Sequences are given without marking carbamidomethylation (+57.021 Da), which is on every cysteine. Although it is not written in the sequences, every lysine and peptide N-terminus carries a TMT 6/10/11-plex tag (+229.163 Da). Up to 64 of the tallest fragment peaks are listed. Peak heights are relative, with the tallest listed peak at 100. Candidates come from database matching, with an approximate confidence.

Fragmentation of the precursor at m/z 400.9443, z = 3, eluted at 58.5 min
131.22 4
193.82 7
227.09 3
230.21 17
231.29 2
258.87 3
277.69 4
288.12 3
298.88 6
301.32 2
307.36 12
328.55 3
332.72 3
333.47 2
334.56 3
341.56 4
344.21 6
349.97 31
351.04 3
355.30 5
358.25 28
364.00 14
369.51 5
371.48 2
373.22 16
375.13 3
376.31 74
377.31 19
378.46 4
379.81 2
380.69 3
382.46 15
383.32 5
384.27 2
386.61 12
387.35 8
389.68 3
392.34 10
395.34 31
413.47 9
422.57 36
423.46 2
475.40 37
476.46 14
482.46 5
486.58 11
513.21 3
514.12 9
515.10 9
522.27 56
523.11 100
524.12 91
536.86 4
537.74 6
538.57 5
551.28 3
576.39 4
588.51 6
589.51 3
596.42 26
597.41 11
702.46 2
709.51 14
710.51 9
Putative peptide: GARVVLK
Conf.: 0.75
Alternative assignments: GARVLVK [0.05]; something else [0.20]
The peaks leave doubt about the order of one residue pair.
Precursor neutral mass: 1199.811 Da
Interpreted peaks, assuming the first:
131.22 4 none
193.82 7 none
227.09 3 none
230.21 17 none
231.29 2 none
258.87 3 none
277.69 4 none
288.12 3 none
298.88 6 none
301.32 2 none
307.36 12 b4^2+
328.55 3 none
332.72 3 none
333.47 2 none
334.56 3 none
341.56 4 none
344.21 6 y4^2+
349.97 31 none
351.04 3 none
355.30 5 none
358.25 28 b2
364.00 14 none
369.51 5 none
371.48 2 none
373.22 16 none
375.13 3 none
376.31 74 y1
377.31 19 y1 isotope
378.46 4 none
379.81 2 none
380.69 3 none
382.46 15 none
383.32 5 none
384.27 2 none
386.61 12 none
387.35 8 none
389.68 3 none
392.34 10 none
395.34 31 precursor-H2O^3+
413.47 9 b6^2+
422.57 36 y5^2+
423.46 2 none
475.40 37 none
476.46 14 none
482.46 5 none
486.58 11 none
513.21 3 none
514.12 9 none
515.10 9 none
522.27 56 none
523.11 100 none
524.12 91 none
536.86 4 none
537.74 6 none
538.57 5 none
551.28 3 none
576.39 4 none
588.51 6 y3
589.51 3 y3 isotope
596.42 26 none
597.41 11 none
702.46 2 none
709.51 14 none
710.51 9 none

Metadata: The biological material was derived from Homo sapiens. The digestion used trypsin. Instrument: Orbitrap Fusion Lumos (fragmentation by CID). Fragment tolerance: 0.5 m/z.